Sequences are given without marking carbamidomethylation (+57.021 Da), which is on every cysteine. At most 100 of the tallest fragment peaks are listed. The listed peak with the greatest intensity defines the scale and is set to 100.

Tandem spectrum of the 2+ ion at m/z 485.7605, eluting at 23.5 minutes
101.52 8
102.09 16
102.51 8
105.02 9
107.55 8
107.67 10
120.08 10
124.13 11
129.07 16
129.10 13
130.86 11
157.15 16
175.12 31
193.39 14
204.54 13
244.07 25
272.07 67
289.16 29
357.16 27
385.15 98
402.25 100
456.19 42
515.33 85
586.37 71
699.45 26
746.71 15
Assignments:
402.25	y3+
385.15	b3+
515.33	y4+
586.37	y5+
272.07	b2+
456.19	b4+
175.12	y1+
289.16	y2+
357.16	a3+
699.45	y6+
244.07	a2+
Suggested sequence: [Gln->pyro-Glu]-QCLALLNR - high, 99%
PTMs: cyclisation to pyroglutamate on the N-terminus; Chemical formula: C41H71N13O12S; Backbone bonds with an ion: 6 of 7; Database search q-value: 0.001; Residues whose order the peaks leave open: Q1-C2

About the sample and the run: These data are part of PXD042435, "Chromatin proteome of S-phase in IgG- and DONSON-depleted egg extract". Biological source: Xenopus laevis. Sample conditions: material: egg extract replicating chromatin; fraction: band 04. enzyme=trypsin. The mass spectrometer used for acquisition was Orbitrap Fusion Lumos.